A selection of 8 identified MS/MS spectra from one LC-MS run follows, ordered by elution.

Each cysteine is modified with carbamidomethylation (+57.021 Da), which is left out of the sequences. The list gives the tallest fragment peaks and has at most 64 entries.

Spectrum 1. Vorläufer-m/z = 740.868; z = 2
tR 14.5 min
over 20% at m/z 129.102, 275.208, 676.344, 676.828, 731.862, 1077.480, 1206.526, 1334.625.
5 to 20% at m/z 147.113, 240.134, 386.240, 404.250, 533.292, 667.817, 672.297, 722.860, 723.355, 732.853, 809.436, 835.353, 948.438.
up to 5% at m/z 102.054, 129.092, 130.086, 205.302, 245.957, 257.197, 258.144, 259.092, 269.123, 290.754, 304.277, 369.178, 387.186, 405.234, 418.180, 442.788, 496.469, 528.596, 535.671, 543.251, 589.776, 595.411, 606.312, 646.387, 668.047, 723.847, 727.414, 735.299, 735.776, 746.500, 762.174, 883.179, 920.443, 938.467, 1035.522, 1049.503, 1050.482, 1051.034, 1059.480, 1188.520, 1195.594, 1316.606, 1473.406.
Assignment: ERQEEYIEEKK, 0.99
Peak annotations:
y1 147.113
y2 275.208
y3 404.250
y4 533.292
y5 646.387
y6 809.436
y7 938.467
y9 1195.594
y10++ 676.344
b4 543.251
b5 672.297
b6 835.353
b6++ 418.180
b7 948.438
b8 1077.480
b9 1206.526
b10 1334.625
b10++ 667.817
y1-H2O 129.102
y1-NH3 130.086
y2-H2O 257.197
y3-H2O 386.240
y8-H2O 1049.503
y8-NH3 1050.482
y9-NH3++ 589.776
b2-NH3 269.123
b8-H2O 1059.480
b9-H2O 1188.520
b10-H2O 1316.606
a1 102.054
a7 920.443
precursor-H2O++ 731.862
int. EK-H2O 240.134
int. EK 258.144
int. EE 259.092
int. EEK-H2O 369.178
int. EEK 387.186

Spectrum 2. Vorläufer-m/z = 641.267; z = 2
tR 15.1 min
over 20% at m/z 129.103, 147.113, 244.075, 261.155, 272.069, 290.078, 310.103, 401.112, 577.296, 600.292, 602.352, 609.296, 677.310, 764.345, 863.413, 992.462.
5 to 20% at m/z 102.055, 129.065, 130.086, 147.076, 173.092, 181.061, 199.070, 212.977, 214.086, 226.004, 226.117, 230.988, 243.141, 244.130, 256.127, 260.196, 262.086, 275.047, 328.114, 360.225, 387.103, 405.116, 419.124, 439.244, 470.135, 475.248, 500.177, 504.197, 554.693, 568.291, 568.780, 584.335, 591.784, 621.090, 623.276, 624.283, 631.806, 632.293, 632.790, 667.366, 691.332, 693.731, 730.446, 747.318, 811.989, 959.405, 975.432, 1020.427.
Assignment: ECEVSSDDVNK, 0.99
Peak annotations:
y1 147.113
y2 261.155
y3 360.225
y4 475.248
y6 677.310
y7 764.345
y8 863.413
y9 992.462
b2 290.078
b3 419.124
y1-H2O 129.103
y1-NH3 130.086
y2-NH3 244.130
y7-NH3 747.318
y9-NH3 975.432
b2-H2O 272.069
b3-H2O 401.112
b4-H2O 500.177
a1 102.055
a2 262.086

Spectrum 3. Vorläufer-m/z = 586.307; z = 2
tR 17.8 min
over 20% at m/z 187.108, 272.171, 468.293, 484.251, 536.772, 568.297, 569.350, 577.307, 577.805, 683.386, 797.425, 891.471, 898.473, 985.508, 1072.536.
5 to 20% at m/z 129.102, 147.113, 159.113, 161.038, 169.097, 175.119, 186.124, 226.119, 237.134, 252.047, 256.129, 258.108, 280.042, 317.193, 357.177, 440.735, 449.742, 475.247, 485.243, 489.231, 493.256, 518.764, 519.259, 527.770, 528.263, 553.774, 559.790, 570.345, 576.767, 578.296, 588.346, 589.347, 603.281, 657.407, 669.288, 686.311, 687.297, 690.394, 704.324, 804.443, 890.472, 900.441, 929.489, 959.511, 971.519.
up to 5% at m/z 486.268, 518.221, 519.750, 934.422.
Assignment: VSSTNNTPVPR, 0.99
Peak annotations:
y1 175.119
y2 272.171
y4 468.293
y6 683.386
y7 797.425
y8 898.473
y8++ 449.742
y9 985.508
y9++ 493.256
y10 1072.536
y10++ 536.772
b2 187.108
b5 489.231
b7 704.324
b9 900.441
y8-H2O++ 440.735
y9-H2O++ 484.251
y10-H2O++ 527.770
y10-NH3++ 528.263
b2-H2O 169.097
b3-H2O 256.129
b4-H2O 357.177
b7-H2O 686.311
b7-NH3 687.297
a2 159.113
precursor-H2O++ 577.307
precursor-H2O++ isotope 577.805

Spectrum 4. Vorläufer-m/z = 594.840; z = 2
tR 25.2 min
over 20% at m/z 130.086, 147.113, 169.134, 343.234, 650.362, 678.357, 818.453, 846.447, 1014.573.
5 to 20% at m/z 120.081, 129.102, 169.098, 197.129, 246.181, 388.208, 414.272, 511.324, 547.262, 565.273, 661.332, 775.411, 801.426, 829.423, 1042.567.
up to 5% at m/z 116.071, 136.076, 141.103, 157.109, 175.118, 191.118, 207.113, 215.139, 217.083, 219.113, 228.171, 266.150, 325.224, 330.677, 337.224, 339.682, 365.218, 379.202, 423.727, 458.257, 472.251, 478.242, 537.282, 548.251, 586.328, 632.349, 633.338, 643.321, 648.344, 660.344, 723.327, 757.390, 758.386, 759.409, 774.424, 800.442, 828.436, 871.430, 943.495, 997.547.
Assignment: RYSASLPAPVK, 0.99
Peak annotations:
y1 147.113
y2 246.181
y3 343.234
y4 414.272
y5 511.324
b4 478.242
b5 565.273
b6 678.357
b6++ 339.682
b7 775.411
b7++ 388.208
b8 846.447
b8++ 423.727
b9 943.495
b9++ 472.251
b10 1042.567
y1-H2O 129.102
y1-NH3 130.086
y2-H2O 228.171
y3-H2O 325.224
b5-H2O 547.262
b5-NH3 548.251
b6-H2O 660.344
b6-NH3 661.332
b6-H2O++ 330.677
b7-NH3 758.386
b8-H2O 828.436
b8-NH3 829.423
a5 537.282
a6 650.362
a8 818.453
a10 1014.573
precursor-NH3++ 586.328
int. PA-CO 141.103
int. PA 169.098
int. PV-CO 169.134
int. PV 197.129
int. PAP 266.150
int. PAPV 365.218
immonium Y 136.076

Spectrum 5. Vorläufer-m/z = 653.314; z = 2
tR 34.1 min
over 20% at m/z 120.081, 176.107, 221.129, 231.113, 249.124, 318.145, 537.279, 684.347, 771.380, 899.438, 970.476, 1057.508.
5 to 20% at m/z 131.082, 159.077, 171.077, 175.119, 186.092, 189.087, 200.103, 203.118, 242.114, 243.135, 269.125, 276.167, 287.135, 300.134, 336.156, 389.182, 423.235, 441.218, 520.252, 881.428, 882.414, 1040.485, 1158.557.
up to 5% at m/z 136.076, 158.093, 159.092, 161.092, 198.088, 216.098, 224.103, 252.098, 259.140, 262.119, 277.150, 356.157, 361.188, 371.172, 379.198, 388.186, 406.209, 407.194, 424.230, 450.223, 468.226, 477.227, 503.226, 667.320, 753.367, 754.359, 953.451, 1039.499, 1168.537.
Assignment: FTSAQSFNFTR, 0.99
Peak annotations:
y1 175.119
y2 276.167
y3 423.235
y4 537.279
y5 684.347
y6 771.380
y7 899.438
y7++ 450.223
y8 970.476
y9 1057.508
y10 1158.557
b2 249.124
b3 336.156
b4 407.194
y1-NH3 158.093
y2-NH3 259.140
y3-NH3 406.209
y4-NH3 520.252
y5-NH3 667.320
y6-H2O 753.367
y6-NH3 754.359
y7-H2O 881.428
y7-NH3 882.414
y7-H2O++ 441.218
y8-NH3 953.451
y8-NH3++ 477.227
y9-H2O 1039.499
y9-NH3 1040.485
b2-H2O 231.113
b3-H2O 318.145
b4-H2O 389.182
a2 221.129
a4 379.198
int. SA-CO 131.082
int. SA 159.077
int. TS-CO 161.092
int. TS-H2O 171.077
int. TS 189.087
int. QS-H2O 198.088
int. AQ 200.103
int. QS 216.098
int. FN 262.119
int. SAQ-H2O 269.125
int. SAQ 287.135
int. TSAQ 388.186
immonium F 120.081

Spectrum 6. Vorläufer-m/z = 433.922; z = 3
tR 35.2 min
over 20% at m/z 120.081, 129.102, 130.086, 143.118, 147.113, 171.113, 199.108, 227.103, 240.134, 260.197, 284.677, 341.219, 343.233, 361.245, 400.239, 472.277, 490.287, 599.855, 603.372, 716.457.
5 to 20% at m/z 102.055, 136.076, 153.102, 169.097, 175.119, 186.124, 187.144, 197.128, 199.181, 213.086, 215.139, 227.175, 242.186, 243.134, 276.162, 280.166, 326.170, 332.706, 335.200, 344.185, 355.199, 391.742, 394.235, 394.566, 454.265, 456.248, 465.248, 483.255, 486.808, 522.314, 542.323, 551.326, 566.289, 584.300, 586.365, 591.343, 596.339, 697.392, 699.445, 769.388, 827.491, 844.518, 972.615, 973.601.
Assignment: TPEKQLLETLK, 0.99
Peak annotations:
y1 147.113
y2 260.197
y3 361.245
y4 490.287
y5 603.372
y6 716.457
y7 844.518
y8 972.615
y8++ 486.808
y9++ 551.326
y10++ 599.855
y10+++ 400.239
b2 199.108
b4 456.248
b5 584.300
b6 697.392
y1-H2O 129.102
y1-NH3 130.086
y2-H2O 242.186
y3-H2O 343.233
y4-H2O 472.277
y7-NH3 827.491
y9-H2O++ 542.323
y10-NH3++ 591.343
b5-H2O 566.289
a2 171.113
int. TL-CO 187.144
int. TL-H2O 197.128
int. LL-CO 199.181
int. TL 215.139
int. PE 227.103
int. LL 227.175
int. LE 243.134
int. LET-H2O 326.170
int. LET 344.185
int. PEK 355.199
int. PEKQ 483.255
int. PEKQL 596.339
immonium E 102.055

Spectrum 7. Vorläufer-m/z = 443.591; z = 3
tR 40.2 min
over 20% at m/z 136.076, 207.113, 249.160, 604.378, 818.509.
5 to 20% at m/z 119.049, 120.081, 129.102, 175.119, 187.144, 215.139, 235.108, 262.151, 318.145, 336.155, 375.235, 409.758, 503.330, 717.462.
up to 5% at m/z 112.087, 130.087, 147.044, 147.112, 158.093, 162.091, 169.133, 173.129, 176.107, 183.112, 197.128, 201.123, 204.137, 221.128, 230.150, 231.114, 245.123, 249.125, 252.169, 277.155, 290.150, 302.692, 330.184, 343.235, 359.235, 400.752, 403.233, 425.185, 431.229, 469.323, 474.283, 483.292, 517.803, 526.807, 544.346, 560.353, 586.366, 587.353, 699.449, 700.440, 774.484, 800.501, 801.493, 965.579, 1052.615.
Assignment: YLSFTLTKLSR, 0.99
Peak annotations:
y1 175.119
y2 262.151
y3 375.235
y4 503.330
y4++ 252.169
y5 604.378
y5++ 302.692
y6 717.462
y6++ 359.235
y7 818.509
y7++ 409.758
y8 965.579
y8++ 483.292
y9 1052.615
y9++ 526.807
b2 277.155
y1-NH3 158.093
y2-NH3 245.123
y5-H2O 586.366
y5-NH3 587.353
y6-H2O 699.449
y6-NH3 700.440
y7-H2O 800.501
y7-H2O++ 400.752
y8-H2O++ 474.283
y9-H2O++ 517.803
a2 249.160
int. LS-CO 173.129
int. LS-H2O 183.112
int. TL-CO 187.144
int. TL-H2O 197.128
int. LS 201.123
int. SF-CO 207.113
int. TL 215.139
int. FT-CO 221.128
int. TK 230.150
int. FT-H2O 231.114
int. SF 235.108
int. FT 249.125
int. SFT-H2O 318.145
int. SFT 336.155
int. LTK 343.235
immonium R-NH3 112.087
immonium F 120.081
immonium Y 136.076

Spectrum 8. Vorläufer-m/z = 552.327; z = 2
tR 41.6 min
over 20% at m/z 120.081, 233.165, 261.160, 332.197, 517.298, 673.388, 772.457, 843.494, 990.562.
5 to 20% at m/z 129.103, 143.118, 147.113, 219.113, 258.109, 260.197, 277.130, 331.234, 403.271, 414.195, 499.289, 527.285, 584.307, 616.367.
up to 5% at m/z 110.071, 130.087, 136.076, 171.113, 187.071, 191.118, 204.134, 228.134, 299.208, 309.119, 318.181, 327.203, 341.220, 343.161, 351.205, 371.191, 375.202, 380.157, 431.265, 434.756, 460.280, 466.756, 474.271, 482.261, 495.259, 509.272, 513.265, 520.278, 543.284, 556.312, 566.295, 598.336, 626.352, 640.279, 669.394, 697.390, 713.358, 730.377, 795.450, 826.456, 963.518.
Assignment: IFAVGVGEALK, 0.99
Peak annotations:
y1 147.113
y2 260.197
y3 331.234
y4 460.280
y5 517.298
y6 616.367
y7 673.388
y8 772.457
y9 843.494
y10 990.562
b2 261.160
b3 332.197
b4 431.265
y1-H2O 129.103
y1-NH3 130.087
y5-H2O 499.289
a2 233.165
a4 403.271
int. AV-CO 143.118
int. AV 171.113
int. GE 187.071
int. FA-CO 191.118
int. FA 219.113
int. AVG 228.134
int. GEA 258.109
int. FAV 318.181
int. AVGV 327.203
int. GVGE 343.161
int. GEAL 371.191
int. FAVG 375.202
immonium F 120.081

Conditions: Experimental condition: run type: standard. The data were collected using HCD fragmentation. These are synthetic peptides, not a digest.